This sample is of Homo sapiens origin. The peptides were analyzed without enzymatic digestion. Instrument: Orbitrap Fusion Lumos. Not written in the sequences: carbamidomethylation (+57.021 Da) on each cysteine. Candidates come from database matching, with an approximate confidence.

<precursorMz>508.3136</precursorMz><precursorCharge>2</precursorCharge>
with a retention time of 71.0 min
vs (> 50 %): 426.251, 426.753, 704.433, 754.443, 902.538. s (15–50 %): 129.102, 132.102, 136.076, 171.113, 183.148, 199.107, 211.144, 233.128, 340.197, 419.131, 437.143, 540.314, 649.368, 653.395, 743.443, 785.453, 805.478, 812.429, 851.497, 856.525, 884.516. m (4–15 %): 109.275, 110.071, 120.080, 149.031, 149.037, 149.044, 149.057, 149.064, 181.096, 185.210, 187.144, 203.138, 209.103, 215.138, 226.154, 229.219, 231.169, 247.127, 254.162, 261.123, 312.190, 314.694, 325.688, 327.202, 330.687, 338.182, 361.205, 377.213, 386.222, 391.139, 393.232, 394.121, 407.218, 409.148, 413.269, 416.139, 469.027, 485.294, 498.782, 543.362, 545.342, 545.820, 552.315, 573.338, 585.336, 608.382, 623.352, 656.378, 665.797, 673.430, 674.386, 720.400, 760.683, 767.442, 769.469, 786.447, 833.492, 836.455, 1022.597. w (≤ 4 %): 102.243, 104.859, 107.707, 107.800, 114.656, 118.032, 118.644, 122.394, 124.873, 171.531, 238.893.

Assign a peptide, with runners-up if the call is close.
LPTPKTFVL
Assignment confidence: good
Also possible: none found

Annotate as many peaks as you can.
132.102 y1+ +L; 231.169 y2+ +V; 704.433 y6+; 805.478 y7+ +T; 902.538 y8+ +P; 211.144 b2+ +LP; 312.190 b3+ +T; 785.453 b7+; 393.232 b7++; 884.516 b8+ +V; 767.442 b7-H2O+; 183.148 a2+; 856.525 a8+; 327.202 internal TPK; 573.338 internal PKTFV; 120.080 immonium F

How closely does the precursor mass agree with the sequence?
Against the calculated m/z of 508.3130, the error is +1.3 ppm.

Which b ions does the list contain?
b2, b3, b7 and b8.

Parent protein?
Cell division cycle-associated protein 2 (CDCA2, Q69YH5), residues 319 to 327.

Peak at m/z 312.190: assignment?
m/z 312.190 represents b3+, namely the first 3 residues (LPT), charge 1+.